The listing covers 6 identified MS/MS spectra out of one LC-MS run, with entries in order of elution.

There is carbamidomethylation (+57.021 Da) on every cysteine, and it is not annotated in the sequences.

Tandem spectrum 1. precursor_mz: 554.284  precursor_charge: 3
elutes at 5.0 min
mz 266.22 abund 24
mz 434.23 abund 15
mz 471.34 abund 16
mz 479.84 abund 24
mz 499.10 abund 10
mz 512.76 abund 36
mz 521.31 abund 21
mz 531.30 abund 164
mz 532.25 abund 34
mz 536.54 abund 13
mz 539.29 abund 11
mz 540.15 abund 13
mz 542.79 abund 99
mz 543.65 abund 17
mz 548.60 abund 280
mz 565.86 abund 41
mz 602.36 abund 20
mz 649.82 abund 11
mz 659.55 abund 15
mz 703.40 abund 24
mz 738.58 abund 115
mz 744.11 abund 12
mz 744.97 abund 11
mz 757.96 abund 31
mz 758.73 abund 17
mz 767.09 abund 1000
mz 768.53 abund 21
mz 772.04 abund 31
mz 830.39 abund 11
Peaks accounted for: 531.30 is y5, 266.22 is y5++, 602.36 is y6, 703.40 is y7, 738.58 is y15++, 767.09 is y16++, 830.39 is b9, 479.84 is b10++, 565.86 is b12++, 757.96 is y16-H2O++, 521.31 is b11-H2O++, 548.60 is precursor-H2O+++, 532.25 is y5 iso1
Proposed peptides:
#1 KGGTSREGGQTAPASTR (99%)
Modifications: none; Bond coverage: 6 of 16; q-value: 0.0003; From protein: Gelsolin (GSN, P06396); Taxon: Homo sapiens; Measured neutral mass: 1659.830 Da

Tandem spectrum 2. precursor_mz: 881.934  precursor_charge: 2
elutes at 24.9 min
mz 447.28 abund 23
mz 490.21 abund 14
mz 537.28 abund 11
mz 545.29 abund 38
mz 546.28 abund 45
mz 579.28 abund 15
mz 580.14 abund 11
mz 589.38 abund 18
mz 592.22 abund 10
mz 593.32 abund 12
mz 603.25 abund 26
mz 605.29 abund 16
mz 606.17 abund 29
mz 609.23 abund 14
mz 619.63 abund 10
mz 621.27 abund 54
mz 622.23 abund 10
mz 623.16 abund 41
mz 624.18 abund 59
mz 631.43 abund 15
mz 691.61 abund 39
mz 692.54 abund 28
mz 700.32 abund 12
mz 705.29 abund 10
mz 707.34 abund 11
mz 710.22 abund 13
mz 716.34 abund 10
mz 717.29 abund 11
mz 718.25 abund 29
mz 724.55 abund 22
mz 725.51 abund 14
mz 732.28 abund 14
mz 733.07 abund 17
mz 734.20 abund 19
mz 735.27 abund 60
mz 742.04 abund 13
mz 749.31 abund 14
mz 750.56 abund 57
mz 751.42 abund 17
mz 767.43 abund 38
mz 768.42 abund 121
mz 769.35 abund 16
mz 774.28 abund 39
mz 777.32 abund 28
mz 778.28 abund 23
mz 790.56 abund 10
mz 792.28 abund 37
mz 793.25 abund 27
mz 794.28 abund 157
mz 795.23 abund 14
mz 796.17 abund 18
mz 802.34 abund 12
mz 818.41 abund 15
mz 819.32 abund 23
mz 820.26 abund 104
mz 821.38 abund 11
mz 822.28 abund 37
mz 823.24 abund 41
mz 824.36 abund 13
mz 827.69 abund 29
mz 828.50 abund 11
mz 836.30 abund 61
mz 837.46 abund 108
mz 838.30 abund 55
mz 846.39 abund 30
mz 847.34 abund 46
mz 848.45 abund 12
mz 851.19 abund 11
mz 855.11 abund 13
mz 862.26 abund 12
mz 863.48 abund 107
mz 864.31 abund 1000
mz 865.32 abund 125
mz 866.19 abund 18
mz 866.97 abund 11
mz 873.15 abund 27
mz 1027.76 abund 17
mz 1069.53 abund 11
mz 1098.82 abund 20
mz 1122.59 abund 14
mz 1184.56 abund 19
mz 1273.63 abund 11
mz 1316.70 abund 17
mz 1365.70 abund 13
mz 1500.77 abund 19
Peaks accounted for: 823.24 is y7, 768.42 is y14++, 863.48 is y8-NH3, 623.16 is b6-H2O, 624.18 is b6-NH3, 873.15 is precursor-H2O++, 824.36 is y7 iso1
Proposed peptides:
#1 VQAVNEKNGEN(deam)KTSPF (85%)
#2 VQAVNEKN(deam)GENKTSPF (15%)
These differ only in where the modification sits.
Modifications: deamidation on N11; Bond coverage: 2 of 15; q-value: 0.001; From protein: Protein sidekick-1 (SDK1, Q7Z5N4); Taxon: Homo sapiens; Measured neutral mass: 1761.853 Da

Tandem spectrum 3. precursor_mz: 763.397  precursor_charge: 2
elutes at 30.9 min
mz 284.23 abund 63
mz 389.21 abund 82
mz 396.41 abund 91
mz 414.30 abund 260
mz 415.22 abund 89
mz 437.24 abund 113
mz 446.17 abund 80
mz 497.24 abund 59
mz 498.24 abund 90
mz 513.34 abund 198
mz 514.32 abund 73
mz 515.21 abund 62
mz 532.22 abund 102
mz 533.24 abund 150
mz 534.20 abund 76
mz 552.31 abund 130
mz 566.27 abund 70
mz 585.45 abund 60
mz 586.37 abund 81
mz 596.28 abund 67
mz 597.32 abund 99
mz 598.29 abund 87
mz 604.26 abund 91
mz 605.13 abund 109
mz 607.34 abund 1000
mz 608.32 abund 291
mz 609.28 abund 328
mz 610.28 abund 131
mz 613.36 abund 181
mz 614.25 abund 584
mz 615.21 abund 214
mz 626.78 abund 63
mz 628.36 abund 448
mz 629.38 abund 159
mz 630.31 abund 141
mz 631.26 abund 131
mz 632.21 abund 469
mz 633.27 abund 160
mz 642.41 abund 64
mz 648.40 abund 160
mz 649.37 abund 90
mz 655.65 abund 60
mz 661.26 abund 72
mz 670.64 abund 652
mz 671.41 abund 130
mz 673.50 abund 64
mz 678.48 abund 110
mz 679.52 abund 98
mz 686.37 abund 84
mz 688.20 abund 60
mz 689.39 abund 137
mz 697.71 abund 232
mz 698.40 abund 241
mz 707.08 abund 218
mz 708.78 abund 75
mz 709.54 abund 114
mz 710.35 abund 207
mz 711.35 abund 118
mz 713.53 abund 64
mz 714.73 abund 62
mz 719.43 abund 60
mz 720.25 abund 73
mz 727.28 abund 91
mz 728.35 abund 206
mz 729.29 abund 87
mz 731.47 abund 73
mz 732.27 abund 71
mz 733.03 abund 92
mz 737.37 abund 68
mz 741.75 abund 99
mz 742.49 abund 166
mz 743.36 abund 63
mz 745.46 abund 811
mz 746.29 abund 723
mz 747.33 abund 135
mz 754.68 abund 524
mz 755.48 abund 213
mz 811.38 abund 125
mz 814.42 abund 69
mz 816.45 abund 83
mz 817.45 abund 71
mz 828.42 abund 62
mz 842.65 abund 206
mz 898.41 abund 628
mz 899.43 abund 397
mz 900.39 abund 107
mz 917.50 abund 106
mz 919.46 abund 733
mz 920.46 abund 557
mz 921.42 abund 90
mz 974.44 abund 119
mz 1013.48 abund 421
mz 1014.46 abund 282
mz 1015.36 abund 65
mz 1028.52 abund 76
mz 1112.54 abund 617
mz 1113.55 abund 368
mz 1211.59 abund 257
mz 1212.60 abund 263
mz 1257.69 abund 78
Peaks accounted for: 552.31 is y5, 609.28 is y6, 710.35 is y7, 811.38 is y8, 898.41 is y9, 1013.48 is y10, 1112.54 is y11, 1211.59 is y12, 670.64 is y13++, 414.30 is b4, 513.34 is b5, 628.36 is b6, 816.45 is b8, 917.50 is b9, 974.44 is b10, 1257.69 is b13, 437.24 is y4-H2O, 698.40 is b7-NH3, 754.68 is precursor-H2O++, 415.22 is b4 iso1, 514.32 is b5 iso1, 629.38 is b6 iso1, 711.35 is y7 iso1, 899.43 is y9 iso1, 1014.46 is y10 iso1, 1113.55 is y11 iso1
Proposed peptides:
#1 SVKVVN(deam)STTGPGEHL (99%)
Modifications: deamidation on N6; Bond coverage: 10 of 14; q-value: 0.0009; From protein: Thrombospondin-1 (THBS1, P07996); Taxon: Homo sapiens; Measured neutral mass: 1524.779 Da

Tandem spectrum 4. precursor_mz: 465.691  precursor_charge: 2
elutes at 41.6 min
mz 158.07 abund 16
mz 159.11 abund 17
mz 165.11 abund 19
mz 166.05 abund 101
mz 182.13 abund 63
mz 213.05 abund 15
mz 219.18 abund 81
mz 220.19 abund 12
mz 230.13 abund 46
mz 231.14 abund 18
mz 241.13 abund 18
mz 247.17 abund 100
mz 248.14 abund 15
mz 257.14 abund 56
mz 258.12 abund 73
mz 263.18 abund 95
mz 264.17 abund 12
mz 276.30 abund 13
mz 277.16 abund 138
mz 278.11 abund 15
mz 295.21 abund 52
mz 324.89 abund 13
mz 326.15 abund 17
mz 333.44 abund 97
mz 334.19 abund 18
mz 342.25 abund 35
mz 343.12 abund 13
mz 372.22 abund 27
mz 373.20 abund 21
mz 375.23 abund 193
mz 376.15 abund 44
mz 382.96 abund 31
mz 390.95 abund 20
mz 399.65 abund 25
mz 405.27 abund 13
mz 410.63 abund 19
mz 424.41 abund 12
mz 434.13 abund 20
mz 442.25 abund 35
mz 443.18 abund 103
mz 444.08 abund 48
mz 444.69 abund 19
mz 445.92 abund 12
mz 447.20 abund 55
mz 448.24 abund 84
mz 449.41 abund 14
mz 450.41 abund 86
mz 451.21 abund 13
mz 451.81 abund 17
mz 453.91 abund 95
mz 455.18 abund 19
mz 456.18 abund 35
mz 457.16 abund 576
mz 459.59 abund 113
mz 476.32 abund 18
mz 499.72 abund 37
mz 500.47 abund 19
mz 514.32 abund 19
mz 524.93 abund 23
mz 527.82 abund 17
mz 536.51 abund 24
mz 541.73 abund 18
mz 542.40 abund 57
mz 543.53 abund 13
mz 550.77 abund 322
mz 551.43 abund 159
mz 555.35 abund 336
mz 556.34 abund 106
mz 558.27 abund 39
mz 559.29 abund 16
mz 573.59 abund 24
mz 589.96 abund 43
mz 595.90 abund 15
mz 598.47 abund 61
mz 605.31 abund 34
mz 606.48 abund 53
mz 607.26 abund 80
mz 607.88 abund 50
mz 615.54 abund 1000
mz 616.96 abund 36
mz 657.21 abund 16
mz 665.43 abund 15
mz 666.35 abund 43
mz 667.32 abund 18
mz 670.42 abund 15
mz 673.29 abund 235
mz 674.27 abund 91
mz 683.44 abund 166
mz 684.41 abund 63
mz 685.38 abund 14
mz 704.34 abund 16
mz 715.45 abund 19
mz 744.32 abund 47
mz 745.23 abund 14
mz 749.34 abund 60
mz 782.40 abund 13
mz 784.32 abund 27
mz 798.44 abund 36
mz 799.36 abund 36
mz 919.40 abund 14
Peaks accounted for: 257.14 is y2, 372.22 is y3, 558.27 is y4, 673.29 is y5, 744.32 is y6, 258.12 is b2, 230.13 is a2, 457.16 is precursor-H2O++, 745.23 is y6 iso1
Proposed peptides:
#1 WADWDTH (90%)
Modifications: none; Bond coverage: 5 of 6; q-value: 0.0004; From protein: Low-density lipoprotein receptor-related protein 2 (LRP2, P98164); Taxon: Homo sapiens; Measured neutral mass: 929.367 Da

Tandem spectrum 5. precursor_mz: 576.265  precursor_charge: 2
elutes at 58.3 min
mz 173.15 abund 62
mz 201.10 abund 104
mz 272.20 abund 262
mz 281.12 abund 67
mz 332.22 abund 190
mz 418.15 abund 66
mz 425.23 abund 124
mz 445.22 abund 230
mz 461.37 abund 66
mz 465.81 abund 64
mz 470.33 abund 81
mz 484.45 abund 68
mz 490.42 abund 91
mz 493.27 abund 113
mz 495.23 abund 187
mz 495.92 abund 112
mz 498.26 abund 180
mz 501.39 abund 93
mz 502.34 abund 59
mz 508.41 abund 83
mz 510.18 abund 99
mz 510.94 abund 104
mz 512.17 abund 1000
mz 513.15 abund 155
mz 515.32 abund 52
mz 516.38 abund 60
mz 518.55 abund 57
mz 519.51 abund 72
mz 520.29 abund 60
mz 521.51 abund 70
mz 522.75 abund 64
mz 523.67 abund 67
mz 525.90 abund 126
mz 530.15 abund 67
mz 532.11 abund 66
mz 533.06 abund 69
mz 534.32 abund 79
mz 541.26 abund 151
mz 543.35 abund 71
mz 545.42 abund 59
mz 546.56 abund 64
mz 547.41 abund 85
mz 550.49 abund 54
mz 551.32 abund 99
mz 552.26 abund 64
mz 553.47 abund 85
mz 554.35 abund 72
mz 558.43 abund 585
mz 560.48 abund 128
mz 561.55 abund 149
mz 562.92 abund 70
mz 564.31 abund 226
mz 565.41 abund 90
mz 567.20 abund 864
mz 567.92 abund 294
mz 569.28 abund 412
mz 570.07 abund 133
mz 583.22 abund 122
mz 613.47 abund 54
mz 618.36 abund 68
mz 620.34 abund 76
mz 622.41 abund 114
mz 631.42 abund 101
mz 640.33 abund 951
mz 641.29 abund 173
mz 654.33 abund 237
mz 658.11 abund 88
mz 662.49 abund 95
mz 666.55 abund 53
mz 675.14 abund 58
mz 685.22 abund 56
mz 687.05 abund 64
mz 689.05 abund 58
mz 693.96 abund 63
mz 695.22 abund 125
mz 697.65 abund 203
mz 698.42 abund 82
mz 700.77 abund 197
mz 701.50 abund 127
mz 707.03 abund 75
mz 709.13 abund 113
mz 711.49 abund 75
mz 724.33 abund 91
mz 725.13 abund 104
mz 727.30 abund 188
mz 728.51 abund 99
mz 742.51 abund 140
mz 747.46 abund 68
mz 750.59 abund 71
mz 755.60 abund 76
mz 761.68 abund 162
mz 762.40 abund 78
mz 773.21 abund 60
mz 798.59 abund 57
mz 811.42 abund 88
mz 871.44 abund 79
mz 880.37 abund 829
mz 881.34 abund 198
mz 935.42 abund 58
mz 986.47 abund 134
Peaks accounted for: 281.12 is y2, 425.23 is y4, 512.17 is y5, 583.22 is y6, 654.33 is y7, 880.37 is y9, 201.10 is b2, 272.20 is b3, 498.26 is b5, 569.28 is b6, 640.33 is b7, 727.30 is b8, 871.44 is b10, 986.47 is b11, 551.32 is b6-H2O, 622.41 is b7-H2O, 173.15 is a2, 470.33 is a5, 567.20 is precursor-H2O++, 513.15 is y5 iso1, 641.29 is b7 iso1, 881.34 is y9 iso1
Proposed peptides:
#1 SLAPEAASGSN(deam)F (99%)
Modifications: deamidation on N11; Bond coverage: 8 of 11; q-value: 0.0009; From protein: Cadherin-6 (CDH6, P55285); Taxon: Homo sapiens; Measured neutral mass: 1150.515 Da

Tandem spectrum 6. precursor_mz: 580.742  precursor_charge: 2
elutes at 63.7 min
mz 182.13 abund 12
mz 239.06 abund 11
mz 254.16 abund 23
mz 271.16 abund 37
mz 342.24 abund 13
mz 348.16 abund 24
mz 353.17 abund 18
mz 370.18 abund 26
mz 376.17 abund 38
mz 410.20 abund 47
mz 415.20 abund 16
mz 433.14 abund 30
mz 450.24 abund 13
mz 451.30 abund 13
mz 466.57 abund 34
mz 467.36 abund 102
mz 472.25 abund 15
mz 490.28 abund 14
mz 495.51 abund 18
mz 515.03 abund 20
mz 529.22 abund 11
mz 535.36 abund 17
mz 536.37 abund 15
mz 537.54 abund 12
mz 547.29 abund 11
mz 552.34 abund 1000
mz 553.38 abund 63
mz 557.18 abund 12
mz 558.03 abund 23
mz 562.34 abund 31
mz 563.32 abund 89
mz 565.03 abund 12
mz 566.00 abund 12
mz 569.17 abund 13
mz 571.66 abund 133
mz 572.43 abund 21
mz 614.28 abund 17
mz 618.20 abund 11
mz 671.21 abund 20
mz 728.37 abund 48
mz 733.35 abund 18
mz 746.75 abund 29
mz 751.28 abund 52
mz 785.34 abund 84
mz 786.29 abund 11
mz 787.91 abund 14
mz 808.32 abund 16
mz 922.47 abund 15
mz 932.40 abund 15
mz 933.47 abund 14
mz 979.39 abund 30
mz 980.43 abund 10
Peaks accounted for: 410.20 is y5, 728.37 is y9, 785.34 is y10, 376.17 is b5, 433.14 is b6, 751.28 is b10, 979.39 is b14, 348.16 is a5, 571.66 is precursor-H2O++, 786.29 is y10 iso1, 980.43 is b14 iso1
Proposed peptides:
#1 GGGGFGGGGFGGGGY (95%)
Modifications: none; Bond coverage: 4 of 14; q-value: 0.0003; From protein: Keratin, type II cytoskeletal 1 (KRT1, P04264); Taxon: Homo sapiens; Measured neutral mass: 1159.469 Da

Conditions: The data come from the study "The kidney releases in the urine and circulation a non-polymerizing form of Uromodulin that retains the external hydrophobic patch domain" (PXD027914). The biological source of the sample is Homo sapiens. Proteolysis: chymotrypsin. The method of fragmentation was CID. Expect fragment mass errors of up to 0.5 m/z.